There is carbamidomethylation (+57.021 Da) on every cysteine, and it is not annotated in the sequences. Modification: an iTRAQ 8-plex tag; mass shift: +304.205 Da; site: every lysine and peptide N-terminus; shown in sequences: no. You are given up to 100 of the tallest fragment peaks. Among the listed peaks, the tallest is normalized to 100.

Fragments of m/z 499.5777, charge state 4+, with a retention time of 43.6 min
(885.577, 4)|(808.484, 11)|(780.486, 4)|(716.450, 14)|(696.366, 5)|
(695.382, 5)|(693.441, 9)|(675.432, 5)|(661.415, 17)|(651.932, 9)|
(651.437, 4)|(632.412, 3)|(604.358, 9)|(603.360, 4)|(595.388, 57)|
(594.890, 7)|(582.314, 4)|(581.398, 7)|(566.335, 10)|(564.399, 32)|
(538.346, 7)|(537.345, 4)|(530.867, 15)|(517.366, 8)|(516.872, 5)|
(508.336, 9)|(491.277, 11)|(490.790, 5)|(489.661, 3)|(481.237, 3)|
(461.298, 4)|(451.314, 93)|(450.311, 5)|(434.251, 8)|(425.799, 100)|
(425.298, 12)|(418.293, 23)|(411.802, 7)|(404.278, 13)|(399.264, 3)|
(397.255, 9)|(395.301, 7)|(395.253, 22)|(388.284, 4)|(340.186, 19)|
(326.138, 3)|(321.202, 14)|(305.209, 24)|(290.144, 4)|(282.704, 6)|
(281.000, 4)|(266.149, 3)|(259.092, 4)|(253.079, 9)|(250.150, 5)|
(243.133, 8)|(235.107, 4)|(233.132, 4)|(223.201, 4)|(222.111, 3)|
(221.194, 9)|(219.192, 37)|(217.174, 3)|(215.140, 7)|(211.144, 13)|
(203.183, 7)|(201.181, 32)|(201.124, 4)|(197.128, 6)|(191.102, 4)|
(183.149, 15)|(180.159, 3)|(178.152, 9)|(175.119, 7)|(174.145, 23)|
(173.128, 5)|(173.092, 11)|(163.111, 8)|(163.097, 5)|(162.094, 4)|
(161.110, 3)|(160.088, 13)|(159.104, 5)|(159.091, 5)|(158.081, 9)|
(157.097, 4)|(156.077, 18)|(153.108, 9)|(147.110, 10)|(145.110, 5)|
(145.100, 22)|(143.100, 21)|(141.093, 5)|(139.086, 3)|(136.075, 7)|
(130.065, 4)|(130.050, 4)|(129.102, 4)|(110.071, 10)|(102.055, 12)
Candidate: LKPLEIELK (confidence 99%)
Modifications: only the fixed ones
Theoretical neutral mass: 1994.2908 Da
Share of listed intensity explained: 40%
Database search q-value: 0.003
From protein: Transmembrane emp24 domain-containing protein (C7M84_005609, A0A3R7M9P9)
Protein's organism: Penaeus vannamei
Precursor neutral mass: 1994.282 Da
Explained peaks:
102.055 → E immonium
282.704 → y2++
305.209 → whole tag
340.186 → int. PLE
395.253 → y4-NH3++
418.293 → b1
425.799 → b2++
451.314 → y1
530.867 → b4++
564.399 → y2
582.314 → int. PLEIE
595.388 → b5++
651.932 → b6++
675.432 → y3-H2O
693.441 → y3
716.450 → b7++

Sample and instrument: Sample: Penaeus vannamei. Recorded for this sample: material: hepatopancreas; treatment: white spot syndrome virus infection; time: 12 h post infection. The digestion used trypsin. Run on Q Exactive HF.